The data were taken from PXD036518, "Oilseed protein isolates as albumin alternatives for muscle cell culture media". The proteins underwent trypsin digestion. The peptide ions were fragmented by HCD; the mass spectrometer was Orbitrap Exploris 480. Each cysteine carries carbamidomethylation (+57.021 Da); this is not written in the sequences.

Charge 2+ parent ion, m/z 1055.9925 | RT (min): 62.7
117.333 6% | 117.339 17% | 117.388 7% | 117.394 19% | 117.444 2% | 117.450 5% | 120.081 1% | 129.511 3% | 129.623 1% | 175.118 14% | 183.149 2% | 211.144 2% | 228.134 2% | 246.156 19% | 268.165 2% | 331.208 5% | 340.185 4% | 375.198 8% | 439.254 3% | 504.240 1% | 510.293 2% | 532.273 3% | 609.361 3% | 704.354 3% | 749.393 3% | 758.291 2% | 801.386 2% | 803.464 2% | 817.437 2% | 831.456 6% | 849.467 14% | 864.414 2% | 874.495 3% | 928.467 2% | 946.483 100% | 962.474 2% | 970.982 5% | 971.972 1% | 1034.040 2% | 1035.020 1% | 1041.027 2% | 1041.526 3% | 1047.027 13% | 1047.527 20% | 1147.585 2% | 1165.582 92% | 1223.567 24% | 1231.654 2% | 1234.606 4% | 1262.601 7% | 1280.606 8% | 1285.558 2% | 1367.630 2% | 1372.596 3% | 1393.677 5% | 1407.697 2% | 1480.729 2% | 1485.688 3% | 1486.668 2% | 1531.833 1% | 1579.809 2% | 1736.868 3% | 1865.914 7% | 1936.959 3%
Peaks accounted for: 120.081: imm(F); 175.118: y1; 228.134: b3; 331.208: y3; 749.393: y7; 758.291: b9-NH3; 864.414: y8; 1223.567: y11; 1393.677: y13
Proposed peptide: VGAMGGNMGIPFDDGVFDGVR
Assignment confidence: fairly high
Formula: C91H139N25O29S2
Theoretical neutral mass: 2109.9612 Da
Intensity explained: 12%
Bond coverage: 7 of 20
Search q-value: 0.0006
Organism: Brassica napus
Measured neutral mass: 2109.970 Da
Order taken from the database: V1-A3, M4-M8, G9-I10, P11-D13, G15-D18, G19-V20